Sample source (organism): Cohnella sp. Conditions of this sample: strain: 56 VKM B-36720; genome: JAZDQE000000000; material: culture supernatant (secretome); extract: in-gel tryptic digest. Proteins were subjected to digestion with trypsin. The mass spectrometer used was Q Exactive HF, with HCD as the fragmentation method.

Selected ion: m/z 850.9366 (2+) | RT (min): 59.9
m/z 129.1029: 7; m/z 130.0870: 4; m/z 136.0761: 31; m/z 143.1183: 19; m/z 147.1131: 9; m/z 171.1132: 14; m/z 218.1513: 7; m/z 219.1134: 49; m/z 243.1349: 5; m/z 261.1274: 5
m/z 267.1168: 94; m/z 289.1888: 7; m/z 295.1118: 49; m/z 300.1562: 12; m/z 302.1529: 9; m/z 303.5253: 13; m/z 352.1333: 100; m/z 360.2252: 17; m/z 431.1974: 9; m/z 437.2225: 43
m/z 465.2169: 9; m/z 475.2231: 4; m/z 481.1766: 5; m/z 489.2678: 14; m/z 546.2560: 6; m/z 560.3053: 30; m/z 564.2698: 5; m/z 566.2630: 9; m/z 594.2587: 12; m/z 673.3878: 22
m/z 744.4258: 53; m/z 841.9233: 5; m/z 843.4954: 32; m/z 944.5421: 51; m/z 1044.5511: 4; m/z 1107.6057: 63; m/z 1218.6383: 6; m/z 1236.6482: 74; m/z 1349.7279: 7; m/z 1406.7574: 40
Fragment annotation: y1-H2O (129.1029) | y1-NH3 (130.0870) | imm. Y (136.0761) | int. GI-CO (143.1183) | y1 (147.1131) | int. GI (171.1132) | y2 (218.1513) | int. IE (243.1349) | a2 (267.1168) | y3 (289.1888) | b2 (295.1118) | int. GIE (300.1562) | int. MGI (302.1529) | b3 (352.1333) | y4 (360.2252) | int. MGIE (431.1974) | a4 (437.2225) | b4 (465.2169) | y5 (489.2678) | y6 (560.3053) | a5 (566.2630) | b5 (594.2587) | y7 (673.3878) | y8 (744.4258) | prec-H2O(2+) (841.9233) | y9 (843.4954) | y10 (944.5421) | y11 (1107.6057) | y12-H2O (1218.6383) | y12 (1236.6482) | y13 (1349.7279) | y14 (1406.7574)
First choice: YMGIEYTVAIAEAAAK (confidence 99%)
Molecular formula: C77H121N17O24S
Explained intensity: 90%
Bonds covered: 14 of 15
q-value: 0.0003
Protein match: Class II fructose-1,6-bisphosphate aldolase (fba, A0ABT6TRJ3)
Order taken from the database: Y1-M2